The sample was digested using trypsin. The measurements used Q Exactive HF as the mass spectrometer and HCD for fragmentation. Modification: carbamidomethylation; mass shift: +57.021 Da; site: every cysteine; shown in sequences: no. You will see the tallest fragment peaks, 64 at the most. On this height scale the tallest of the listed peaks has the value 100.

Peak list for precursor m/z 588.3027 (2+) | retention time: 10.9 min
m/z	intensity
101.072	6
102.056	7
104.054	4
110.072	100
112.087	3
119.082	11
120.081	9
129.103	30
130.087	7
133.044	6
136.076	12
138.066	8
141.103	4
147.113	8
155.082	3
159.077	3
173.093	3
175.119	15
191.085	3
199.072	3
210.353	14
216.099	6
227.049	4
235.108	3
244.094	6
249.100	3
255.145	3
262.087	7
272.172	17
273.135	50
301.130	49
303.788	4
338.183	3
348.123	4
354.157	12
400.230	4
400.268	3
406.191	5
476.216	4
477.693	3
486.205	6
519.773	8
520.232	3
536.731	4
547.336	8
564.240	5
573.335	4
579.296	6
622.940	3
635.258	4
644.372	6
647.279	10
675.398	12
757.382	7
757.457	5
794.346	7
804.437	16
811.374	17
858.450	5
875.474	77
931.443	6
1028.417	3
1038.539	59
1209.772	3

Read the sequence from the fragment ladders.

The precursor ion (m/z 588.3027, charge 2+) has a neutral mass of 1174.591 Da.

The y ions, taken from the C-terminus, build up from water plus a proton (19.018):
y1 175.119: +156.101 = R
y2 272.172: +97.053 = P
y3 400.268: +128.096 = K
y4 547.336: +147.068 = F
y5 675.398: +128.062 = Q
y6 804.437: +129.039 = E
y7 875.474: +71.037 = A
y8 1038.539: +163.065 = Y
The gap from the last y ion to the whole peptide (MH+) is 137.06, which corresponds to H

The matching sequence is HYAEQFKPR, which has a calculated mass of 1174.588 Da.

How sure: firm, 99%
Fragment matches: {"110.072": "H immonium", "875.474": "y7+", "1038.539": "y8+", "273.135": "a2+", "301.130": "b2+", "272.172": "y2+", "804.437": "y6+", "175.119": "y1+", "136.076": "Y immonium", "675.398": "y5+", "354.157": "b3-H2O+", "120.081": "F immonium", "547.336": "y4+", "519.773": "y8++", "102.056": "E immonium", "579.296": "prec-H2O++", "101.072": "Q immonium", "858.450": "y7-NH3+", "476.216": "internal AEQF", "255.145": "y2-NH3+", "112.087": "R-NH3 immonium", "400.268": "y3+", "235.108": "internal YA"}